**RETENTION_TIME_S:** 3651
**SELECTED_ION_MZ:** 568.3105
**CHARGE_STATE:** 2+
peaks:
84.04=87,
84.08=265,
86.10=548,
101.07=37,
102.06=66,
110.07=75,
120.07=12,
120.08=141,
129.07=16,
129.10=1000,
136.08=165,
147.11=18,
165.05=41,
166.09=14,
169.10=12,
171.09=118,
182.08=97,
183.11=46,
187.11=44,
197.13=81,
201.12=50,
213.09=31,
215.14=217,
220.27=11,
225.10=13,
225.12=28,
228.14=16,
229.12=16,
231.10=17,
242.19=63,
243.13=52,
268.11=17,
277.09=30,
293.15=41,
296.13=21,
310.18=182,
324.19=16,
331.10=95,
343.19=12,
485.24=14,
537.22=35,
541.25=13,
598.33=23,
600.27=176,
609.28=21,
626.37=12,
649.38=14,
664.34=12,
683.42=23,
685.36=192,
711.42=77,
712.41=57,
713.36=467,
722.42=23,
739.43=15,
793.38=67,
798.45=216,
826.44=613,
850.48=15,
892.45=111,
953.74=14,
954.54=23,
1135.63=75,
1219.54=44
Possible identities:
- DVRDNILKY, probability 95%
Precursor error: +2.7 ppm
Bonds covered: 4 of 8
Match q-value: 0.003
Measured neutral mass: 1134.606 Da
Order taken from the database: D1-N5
Peak annotations: immonium K-NH3 = 84.08, immonium L/I = 86.10, immonium Y = 136.08, y1 = 182.08, a2 = 187.11, y2-NH3 = 293.15, y2 = 310.18, internal VRDN = 485.24, b5 = 600.27, a6 = 685.36, b6 = 713.36, a7 = 798.45, b7 = 826.44, b8 = 954.54

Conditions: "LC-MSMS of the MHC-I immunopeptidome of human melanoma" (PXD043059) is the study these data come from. The sample was sourced from Homo sapiens. The sample: extract: MHC class I immunoprecipitated peptides. The spectra come from peptides that were not subjected to protease digestion. Instrument: orbitrap.